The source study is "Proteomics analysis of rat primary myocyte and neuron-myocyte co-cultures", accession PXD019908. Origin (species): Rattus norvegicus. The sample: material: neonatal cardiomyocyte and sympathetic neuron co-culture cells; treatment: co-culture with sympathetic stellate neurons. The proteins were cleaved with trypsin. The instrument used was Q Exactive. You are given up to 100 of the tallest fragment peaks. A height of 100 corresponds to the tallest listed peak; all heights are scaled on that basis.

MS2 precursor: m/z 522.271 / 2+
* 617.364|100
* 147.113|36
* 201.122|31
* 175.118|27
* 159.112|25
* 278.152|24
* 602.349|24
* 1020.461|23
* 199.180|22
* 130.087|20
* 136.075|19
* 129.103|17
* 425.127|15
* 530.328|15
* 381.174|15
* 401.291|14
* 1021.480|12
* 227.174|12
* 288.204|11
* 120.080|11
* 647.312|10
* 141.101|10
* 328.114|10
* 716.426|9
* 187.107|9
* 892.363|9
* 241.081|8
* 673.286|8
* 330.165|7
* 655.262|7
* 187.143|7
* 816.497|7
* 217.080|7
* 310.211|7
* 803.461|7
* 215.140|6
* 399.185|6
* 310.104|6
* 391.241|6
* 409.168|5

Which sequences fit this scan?
[Gln->pyro-Glu]-QESVSELLR 99%

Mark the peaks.
617.36 y5, 175.12 y1, 530.33 y4, 401.29 y3, 288.20 y2, 328.11 b3, 716.43 y6, 241.08 b2, 330.17 int(SEL), 803.46 y7, 310.10 b3-H2O, 409.17 b4-H2O

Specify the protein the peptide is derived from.
Ectonucleotide pyrophosphatase/phosphodiesterase family member 1 (Enpp1, Q924C3), residues 886 to 894.